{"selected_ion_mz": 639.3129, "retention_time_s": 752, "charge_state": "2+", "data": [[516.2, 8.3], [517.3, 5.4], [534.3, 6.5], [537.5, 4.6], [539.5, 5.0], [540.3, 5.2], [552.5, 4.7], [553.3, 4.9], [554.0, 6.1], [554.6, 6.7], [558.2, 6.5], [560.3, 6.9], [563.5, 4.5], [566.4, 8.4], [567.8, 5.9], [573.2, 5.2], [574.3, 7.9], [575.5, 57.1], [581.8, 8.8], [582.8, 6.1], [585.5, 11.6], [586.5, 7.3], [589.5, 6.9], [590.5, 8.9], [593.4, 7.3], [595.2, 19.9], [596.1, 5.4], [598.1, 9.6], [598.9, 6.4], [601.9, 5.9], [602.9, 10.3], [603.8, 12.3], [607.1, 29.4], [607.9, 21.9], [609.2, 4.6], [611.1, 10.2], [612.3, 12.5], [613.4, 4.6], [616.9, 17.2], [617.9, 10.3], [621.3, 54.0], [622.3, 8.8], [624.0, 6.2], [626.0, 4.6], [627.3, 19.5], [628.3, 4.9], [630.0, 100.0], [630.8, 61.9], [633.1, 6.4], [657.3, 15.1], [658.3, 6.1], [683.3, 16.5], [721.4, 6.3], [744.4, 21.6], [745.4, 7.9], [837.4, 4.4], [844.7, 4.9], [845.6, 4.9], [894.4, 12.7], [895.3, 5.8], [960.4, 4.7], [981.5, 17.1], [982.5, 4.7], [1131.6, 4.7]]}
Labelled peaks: y7 at 837.4, y8 +G at 894.4, y9 +S at 981.5, y11 2+ +PA at 575.5, y12 2+ +A at 611.1, precursor-H2O 2+ at 630.0, y8 13C at 895.3, y9 13C at 982.5
Call: GAPASGNM[+15.9949]STLQK
Confidence in the match: very strong, 99%
Elemental formula: C51H88N16O20S
Theoretical neutral mass: 1276.6082 Da
Bond coverage: 5 of 12
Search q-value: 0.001
Peptide ends: one end was not made by the enzyme
Order not fixed by the main ion series: P3-A4, N7-K13

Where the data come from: Synthetic tryptic peptides representing human proteins were made in pools of about 1,000 peptides and measured by LC-MS/MS. Runs differ by peptide pool and by fragmentation method (HCD, CID, ETD, EThCD), to build a spectral library for deep-learning spectrum prediction. Sample details: run type: standard; material: synthetic tryptic peptide pool. Acquired on Orbitrap Fusion ETD with CID. MS2 resolution: low (0.5 m/z tolerance). Source: synthetic peptides.